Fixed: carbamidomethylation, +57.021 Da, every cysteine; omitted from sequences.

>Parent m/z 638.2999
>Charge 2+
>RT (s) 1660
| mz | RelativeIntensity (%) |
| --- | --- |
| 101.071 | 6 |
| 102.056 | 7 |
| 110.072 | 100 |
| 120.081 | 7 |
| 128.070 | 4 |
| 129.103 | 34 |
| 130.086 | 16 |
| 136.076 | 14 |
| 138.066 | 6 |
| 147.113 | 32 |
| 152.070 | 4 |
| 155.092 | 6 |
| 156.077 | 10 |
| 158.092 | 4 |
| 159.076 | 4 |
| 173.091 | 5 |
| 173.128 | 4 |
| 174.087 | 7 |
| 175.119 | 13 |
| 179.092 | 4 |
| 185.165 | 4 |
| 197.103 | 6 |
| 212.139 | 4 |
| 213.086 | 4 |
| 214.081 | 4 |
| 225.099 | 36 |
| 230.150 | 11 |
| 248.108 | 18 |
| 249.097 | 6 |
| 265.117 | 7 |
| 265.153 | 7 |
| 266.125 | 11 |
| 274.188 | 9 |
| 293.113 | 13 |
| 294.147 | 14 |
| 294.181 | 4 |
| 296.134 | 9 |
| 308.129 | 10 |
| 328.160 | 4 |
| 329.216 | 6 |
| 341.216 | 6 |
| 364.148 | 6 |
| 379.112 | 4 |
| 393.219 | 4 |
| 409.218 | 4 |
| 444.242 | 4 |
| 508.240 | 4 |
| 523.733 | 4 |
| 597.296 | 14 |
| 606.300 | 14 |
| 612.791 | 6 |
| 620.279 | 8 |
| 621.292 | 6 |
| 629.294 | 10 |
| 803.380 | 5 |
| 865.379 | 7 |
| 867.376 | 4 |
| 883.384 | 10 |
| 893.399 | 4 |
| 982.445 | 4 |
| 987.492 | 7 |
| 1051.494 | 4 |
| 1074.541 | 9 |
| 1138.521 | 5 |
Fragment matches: 147.113 is y1, 294.147 is y2, 393.219 is y3, 508.240 is y4, 867.376 is y7, 1051.494 is y9, 1138.521 is y10, 225.099 is b2, 296.134 is b3, 409.218 is b4, 883.384 is b8, 982.445 is b9, 129.103 is y1-H2O, 130.086 is y1-NH3, 230.150 is y2-CH4SO, 329.216 is y3-CH4SO, 444.242 is y4-CH4SO, 803.380 is y7-CH4SO, 987.492 is y9-CH4SO, 621.292 is b6-H2O, 865.379 is b8-H2O, 197.103 is a2, 606.300 is p-CH4SO 2+, 629.294 is p-H2O 2+, 159.076 is int(SA), 102.056 is imm E, 110.072 is imm H
Putative peptide: HSALTEEDVM(ox)K
Match confidence: 99%
Mods: oxidation on M10
Molecular formula: C52H86N14O21S
Mass error: +3.1 ppm
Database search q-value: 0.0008
Protein match: Small ribosomal subunit protein uS2 (rps-0, P46769)
Protein positions: 7-17
Protein's organism: Caenorhabditis elegans
Observed mass: 1274.585 Da
Peptide ends: one end was not made by the enzyme
Stretches of unproven order: T5-E7

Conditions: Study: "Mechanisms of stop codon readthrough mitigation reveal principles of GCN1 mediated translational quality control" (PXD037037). The study covers Caenorhabditis elegans and Homo sapiens. Enzyme used for proteolysis: trypsin. Recorded with HCD fragmentation (instrument: Q Exactive HF).